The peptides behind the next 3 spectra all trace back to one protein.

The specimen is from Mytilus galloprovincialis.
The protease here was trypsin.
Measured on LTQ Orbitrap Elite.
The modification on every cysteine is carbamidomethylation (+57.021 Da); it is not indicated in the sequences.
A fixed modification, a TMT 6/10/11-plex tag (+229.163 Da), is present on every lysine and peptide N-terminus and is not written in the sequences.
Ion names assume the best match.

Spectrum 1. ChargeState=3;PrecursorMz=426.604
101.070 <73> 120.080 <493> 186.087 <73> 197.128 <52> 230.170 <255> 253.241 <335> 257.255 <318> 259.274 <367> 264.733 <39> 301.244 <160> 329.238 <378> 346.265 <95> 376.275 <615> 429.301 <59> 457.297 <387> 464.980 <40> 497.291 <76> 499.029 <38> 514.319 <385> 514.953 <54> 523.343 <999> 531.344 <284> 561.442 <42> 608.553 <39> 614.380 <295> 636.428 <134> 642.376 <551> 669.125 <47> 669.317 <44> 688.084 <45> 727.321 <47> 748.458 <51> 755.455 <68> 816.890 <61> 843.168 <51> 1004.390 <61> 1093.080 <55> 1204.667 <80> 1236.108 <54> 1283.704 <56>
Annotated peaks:
* 523.34 = y2
* 376.28 = y1
* 642.38 = b4
* 120.08 = Imm-F
* 457.30 = b2
* 514.32 = b3
* 329.24 = b1
* 614.38 = a4
* 230.17 = whole tag
* 301.24 = a1
* 636.43 = y3
* 497.29 = b3-NH3
* 186.09 = int. QG
* 101.07 = Imm-Q
* 755.46 = b5
* 429.30 = a2
Best hit: VQGQLFK
Probability correct: 0.99

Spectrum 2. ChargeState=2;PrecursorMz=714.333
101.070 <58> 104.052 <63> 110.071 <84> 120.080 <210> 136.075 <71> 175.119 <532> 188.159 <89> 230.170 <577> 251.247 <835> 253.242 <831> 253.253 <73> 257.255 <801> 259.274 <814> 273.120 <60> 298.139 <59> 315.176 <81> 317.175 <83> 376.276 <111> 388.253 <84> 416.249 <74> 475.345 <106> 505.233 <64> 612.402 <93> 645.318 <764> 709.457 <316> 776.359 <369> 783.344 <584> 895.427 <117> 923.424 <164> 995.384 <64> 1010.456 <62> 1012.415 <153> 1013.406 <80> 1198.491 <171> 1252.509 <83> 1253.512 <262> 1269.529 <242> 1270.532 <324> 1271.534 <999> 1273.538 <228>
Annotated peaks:
* 645.32 = b3
* 783.34 = y6
* 230.17 = whole tag
* 175.12 = y1
* 776.36 = b4
* 120.08 = Imm-F
* 923.42 = b5
* 1012.42 = y8
* 895.43 = a5
* 388.25 = a1
* 416.25 = b1
* 505.23 = y4
* 995.38 = y8-NH3
* 104.05 = Imm-M
* 1010.46 = b6
* 273.12 = y2-NH3
* 101.07 = Imm-Q
Best hit: WNDMFSQDR
Probability correct: 0.99

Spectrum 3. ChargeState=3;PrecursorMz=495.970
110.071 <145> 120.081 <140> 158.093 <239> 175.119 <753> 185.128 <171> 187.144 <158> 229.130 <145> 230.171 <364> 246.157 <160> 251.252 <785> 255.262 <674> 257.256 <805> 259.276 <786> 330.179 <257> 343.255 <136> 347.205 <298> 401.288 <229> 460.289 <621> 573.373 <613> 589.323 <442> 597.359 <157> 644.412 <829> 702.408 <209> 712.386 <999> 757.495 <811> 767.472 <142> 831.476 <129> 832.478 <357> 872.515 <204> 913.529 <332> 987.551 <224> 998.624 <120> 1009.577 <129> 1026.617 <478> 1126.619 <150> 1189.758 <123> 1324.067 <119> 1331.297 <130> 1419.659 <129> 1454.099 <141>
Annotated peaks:
* 712.39 = b4-NH3
* 644.41 = y6
* 757.50 = y7
* 175.12 = y1
* 460.29 = y4
* 573.37 = y5
* 1026.62 = b7
* 230.17 = whole tag
* 913.53 = b6
* 347.21 = y3
* 330.18 = y3-NH3
* 158.09 = y1-NH3
* 987.55 = y9
* 872.52 = y8
* 185.13 = int. IA
* 246.16 = y2
* 597.36 = b3-NH3
* 1126.62 = y10-NH3
* 229.13 = y2-NH3
* 343.26 = b1
* 998.62 = a7
Best hit: LRDDIALLTAR
Probability correct: 0.99

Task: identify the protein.
Mitochondria-eating protein (MGAL_10B062351, A0A8B6E895).

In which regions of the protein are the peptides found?
VQGQLFK (50-56), LRDDIALLTAR (203-213), WNDMFSQDR (325-333).

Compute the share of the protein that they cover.
27 out of 810 residues (3%).